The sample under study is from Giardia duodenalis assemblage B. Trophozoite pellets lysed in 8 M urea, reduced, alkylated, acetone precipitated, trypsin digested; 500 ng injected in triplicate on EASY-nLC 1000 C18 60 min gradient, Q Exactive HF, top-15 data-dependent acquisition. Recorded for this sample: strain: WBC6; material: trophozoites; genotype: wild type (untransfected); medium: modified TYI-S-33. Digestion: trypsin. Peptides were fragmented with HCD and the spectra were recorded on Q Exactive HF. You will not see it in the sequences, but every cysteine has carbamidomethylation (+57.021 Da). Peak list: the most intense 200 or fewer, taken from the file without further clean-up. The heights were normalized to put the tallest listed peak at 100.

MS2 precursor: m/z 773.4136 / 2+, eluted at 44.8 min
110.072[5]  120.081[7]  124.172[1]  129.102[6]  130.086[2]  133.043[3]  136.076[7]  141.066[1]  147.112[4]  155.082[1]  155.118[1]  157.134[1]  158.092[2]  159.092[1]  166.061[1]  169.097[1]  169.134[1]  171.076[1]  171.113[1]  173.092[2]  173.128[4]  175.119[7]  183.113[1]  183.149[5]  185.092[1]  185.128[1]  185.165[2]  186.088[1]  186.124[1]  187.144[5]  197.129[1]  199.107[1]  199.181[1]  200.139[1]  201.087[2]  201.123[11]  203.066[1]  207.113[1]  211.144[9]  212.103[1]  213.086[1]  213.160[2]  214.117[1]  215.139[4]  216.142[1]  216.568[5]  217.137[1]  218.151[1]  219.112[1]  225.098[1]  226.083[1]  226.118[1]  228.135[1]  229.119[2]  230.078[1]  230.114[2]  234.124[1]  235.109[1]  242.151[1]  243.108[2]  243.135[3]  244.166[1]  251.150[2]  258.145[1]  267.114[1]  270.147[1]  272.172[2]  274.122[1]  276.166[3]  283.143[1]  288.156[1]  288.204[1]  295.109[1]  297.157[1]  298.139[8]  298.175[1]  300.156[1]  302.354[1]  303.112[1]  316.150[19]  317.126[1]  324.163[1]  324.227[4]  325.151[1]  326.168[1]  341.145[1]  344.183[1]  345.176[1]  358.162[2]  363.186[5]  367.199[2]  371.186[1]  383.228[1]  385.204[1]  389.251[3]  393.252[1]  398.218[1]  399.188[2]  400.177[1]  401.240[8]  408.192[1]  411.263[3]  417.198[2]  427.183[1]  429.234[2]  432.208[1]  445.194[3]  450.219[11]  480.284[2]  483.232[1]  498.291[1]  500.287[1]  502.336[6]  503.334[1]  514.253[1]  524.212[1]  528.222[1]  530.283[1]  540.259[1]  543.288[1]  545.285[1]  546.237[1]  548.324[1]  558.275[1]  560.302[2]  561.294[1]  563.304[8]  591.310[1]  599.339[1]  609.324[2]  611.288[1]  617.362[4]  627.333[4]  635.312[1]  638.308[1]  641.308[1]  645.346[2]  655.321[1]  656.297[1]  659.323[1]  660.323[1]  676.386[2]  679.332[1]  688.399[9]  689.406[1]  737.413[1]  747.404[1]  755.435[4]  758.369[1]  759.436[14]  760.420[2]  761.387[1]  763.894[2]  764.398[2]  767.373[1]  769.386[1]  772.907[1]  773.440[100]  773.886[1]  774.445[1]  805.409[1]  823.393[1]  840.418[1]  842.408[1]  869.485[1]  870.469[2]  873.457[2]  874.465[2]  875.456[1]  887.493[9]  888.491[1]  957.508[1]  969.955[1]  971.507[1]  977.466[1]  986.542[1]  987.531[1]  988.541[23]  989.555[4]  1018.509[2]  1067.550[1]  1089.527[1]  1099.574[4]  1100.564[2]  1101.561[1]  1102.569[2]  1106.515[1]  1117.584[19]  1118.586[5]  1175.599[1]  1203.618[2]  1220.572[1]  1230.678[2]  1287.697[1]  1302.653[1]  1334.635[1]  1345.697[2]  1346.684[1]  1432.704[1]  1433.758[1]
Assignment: LSDIETQAADLLTR
Conf.: fairly high, 90%
Modified residues: none; Calculated mass: 1544.8046 Da; Precursor error: +5.2 ppm; Matched intensity: 38%; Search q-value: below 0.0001; Protein: Vesicle-trafficking protein SEC22b (QR46_0529, A0A132NZE4); Location: 154-167; Taxon: Giardia duodenalis; Observed mass: 1544.813 Da; Stretches of unproven order: L1-S2
Peak identities:
988.54: y9
1117.58: y10
316.15: b3
759.44: y7
201.12: b2
688.40: y6
887.49: y8
298.14: b3-18
401.24: a4
175.12: y1
502.34: y4
1118.59: y10 iso1
187.14: int. LT-28
173.13: a2
1099.57: y10-18
617.36: y5
215.14: int. LT
445.19: int. SDIE
276.17: y2
243.14: int. IE
389.25: y3
1345.70: y12
1230.68: y11
229.12: int. DI
870.47: y8-17
358.16: int. DIE
429.23: b4
230.11: int. TQ
158.09: y1-17
183.11: b2-18
558.28: b5
689.41: y6 iso1
888.49: y8 iso1
659.32: b6
300.16: int. ADL
197.13: int. LT-18
288.16: a3
216.14: int. LT iso1
869.49: y8-18
212.10: int. TQ-18
530.28: a5
660.32: b6 iso1
641.31: b6-18
203.07: int. SD
971.51: y9-17
326.17: int. IET-18
344.18: int. IET